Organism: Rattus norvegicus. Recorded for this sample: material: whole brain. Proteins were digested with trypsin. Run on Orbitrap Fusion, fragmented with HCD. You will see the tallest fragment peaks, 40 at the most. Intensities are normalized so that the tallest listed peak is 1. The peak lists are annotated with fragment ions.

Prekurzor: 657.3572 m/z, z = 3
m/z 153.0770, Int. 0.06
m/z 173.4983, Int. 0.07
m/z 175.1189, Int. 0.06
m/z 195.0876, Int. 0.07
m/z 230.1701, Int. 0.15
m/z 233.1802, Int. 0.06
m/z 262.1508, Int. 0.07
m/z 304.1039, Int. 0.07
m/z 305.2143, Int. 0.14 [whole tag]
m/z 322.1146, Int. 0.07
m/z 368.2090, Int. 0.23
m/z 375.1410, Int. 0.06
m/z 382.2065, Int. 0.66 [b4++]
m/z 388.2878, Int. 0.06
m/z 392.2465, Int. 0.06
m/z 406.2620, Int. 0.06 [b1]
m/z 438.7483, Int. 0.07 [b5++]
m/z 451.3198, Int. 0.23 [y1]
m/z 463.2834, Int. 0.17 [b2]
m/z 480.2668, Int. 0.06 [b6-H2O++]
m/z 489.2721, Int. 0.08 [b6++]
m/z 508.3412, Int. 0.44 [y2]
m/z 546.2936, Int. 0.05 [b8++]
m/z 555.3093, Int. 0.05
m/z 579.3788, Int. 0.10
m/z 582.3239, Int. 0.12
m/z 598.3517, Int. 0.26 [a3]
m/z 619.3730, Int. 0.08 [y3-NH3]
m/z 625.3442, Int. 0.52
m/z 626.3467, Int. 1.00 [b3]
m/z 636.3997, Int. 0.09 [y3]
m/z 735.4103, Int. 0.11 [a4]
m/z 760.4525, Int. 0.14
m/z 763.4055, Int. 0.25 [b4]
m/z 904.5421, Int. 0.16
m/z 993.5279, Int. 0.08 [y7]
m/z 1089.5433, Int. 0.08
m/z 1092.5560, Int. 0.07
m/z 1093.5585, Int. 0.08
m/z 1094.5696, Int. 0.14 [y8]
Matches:
1. [+304.2071]-TGYHITGGNEQGK[+304.2071] (99%)
Calculated monoisotopic mass: 1969.0514 Da
Mass error: -0.8 ppm
Share of listed intensity explained: 62%
Neutral mass: 1969.050 Da
Stretches of unproven order: N9-E10